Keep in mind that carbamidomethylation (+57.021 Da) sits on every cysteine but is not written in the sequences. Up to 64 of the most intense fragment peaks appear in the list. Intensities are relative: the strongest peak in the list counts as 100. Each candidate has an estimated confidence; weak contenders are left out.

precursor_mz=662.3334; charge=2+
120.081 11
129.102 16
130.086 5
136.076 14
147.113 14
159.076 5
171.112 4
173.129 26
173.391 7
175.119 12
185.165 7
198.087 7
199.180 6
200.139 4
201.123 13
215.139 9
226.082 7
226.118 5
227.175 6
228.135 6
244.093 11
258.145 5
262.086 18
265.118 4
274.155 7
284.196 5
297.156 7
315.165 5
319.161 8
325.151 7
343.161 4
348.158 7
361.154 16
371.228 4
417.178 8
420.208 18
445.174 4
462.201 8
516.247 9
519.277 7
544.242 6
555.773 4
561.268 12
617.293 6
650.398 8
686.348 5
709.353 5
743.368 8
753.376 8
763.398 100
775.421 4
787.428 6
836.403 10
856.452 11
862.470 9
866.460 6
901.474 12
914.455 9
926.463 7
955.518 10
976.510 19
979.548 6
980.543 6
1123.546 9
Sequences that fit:
1. SLM[Oxidation]NVPFVTGDK [almost certain]
Modifications: oxidation on M3 | Formula: C58H94N14O19S | Calculated mass: 1322.6540 Da | Error: -1.4 ppm | Intensity explained: 54% | Cleavages seen: 8 of 11 | Order not fixed by the main ion series: S1-L2, P6-F7, G10-D11
Annotated peaks: F immonium 120.08; y1-H2O 129.10; y1-NH3 130.09; y1 147.11; internal TG 159.08; a2 173.13; b2 201.12; internal VTG 258.15; internal M[Oxidation]N 262.09; y3 319.16; b3 348.16; internal M[Oxidation]NV 361.15; y4 420.21; b4-NH3 445.17; b4 462.20; y5 519.28; b5-NH3 544.24; b5 561.27; internal PFVTGD 617.29; y7 763.40; y8 862.47; y9 976.51; y10 1123.55

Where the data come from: Label-free metaproteomics of stool microbes from healthy volunteers and ulcerative colitis patients, run in parallel with 16S rRNA sequencing, to find proteins differing between the groups. A subset of samples was also enriched with a biotinylated fluorophosphonate probe to profile active serine hydrolases. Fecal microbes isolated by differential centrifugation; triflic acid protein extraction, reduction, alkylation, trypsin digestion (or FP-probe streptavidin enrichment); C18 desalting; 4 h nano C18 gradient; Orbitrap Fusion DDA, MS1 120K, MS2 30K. Recorded for this sample: organism: human gut microbiota; material: fecal microbes (stool). The protein sample was treated with trypsin for digestion. The peptide ions were fragmented by HCD; the mass spectrometer was Orbitrap Fusion.